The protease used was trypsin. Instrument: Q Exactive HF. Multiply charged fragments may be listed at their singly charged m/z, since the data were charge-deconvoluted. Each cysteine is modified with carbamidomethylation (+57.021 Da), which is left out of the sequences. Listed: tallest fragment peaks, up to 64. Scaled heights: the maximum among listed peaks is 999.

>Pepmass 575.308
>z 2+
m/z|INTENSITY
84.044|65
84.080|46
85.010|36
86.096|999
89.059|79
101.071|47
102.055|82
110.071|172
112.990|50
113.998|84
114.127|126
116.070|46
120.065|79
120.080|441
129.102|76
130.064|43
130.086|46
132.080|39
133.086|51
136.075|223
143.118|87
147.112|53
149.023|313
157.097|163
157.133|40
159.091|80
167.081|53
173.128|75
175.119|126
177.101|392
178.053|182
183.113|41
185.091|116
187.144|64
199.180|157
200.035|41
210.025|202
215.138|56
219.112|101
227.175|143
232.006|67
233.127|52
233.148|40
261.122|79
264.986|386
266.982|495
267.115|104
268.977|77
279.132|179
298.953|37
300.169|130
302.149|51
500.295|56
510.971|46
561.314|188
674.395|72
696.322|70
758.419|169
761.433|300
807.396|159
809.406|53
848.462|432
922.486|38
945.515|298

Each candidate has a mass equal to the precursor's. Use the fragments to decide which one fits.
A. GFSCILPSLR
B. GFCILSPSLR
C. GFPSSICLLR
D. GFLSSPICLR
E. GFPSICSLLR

GFPSSICLLR, candidate C. Matched b and y ions per candidate: 2 for A, 2 for B, 7 for C, 3 for D and 5 for E.

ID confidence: very strong, 99%
Peak labels: Imm-L/I = 86.10; Imm-F = 120.08; y1 = 175.12; a2 = 177.10; b3 = 302.15; y4 = 561.31; y5 = 674.40; y6 = 761.43; y7 = 848.46; y8 = 945.52